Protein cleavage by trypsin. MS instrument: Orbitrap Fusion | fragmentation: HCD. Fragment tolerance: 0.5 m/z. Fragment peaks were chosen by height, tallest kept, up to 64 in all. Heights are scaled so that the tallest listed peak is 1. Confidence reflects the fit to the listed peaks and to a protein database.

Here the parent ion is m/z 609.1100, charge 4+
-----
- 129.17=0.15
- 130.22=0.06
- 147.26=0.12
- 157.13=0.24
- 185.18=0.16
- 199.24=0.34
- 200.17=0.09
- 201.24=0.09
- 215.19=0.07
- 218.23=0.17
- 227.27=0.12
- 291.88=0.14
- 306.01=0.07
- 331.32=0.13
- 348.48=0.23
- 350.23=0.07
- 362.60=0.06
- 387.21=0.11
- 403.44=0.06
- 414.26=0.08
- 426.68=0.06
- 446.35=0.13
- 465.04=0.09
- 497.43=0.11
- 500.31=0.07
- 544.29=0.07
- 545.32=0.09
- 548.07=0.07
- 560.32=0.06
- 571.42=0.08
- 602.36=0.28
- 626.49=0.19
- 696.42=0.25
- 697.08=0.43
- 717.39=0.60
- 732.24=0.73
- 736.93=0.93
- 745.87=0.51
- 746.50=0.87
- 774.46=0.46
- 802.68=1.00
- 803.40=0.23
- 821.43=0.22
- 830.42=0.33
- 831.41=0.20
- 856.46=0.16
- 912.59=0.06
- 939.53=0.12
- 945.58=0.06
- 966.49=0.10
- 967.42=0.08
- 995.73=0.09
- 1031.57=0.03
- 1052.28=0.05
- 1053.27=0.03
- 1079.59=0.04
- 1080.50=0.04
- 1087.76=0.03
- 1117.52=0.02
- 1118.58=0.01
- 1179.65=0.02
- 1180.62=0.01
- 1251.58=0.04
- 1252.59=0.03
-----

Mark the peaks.
y1 at 147.26, y2 at 218.23, y3 at 331.32, y4 at 446.35, y5 at 545.32, y6 at 602.36, y7 at 717.39, y8 at 830.42, y16(2+) at 856.46, y17(2+) at 912.59, y21(3+) at 774.46, b2 at 227.27, b4 at 497.43, b5(2+) at 306.01, b12(2+) at 696.42, b12(3+) at 465.04, b13(2+) at 745.87, b14(2+) at 802.68, b19(2+) at 1052.28, y1-H2O at 129.17, a2 at 199.24, y8 M+1 at 831.41

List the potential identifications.
LLNRLIEPTRGQVLIDGVDIAK
Estimated confidence: 0.99
Not ruled out: none found

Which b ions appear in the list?
b2, b4, b5, b12, b13, b14 and b19.

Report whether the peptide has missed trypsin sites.
The missed-cleavage count is 2, with no cut after R4 and R10.

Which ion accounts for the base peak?
The peak at m/z 802.68 is the ion b14(2+), which here means the first 14 residues (LLNRLIEPTRGQVL), charge 2+.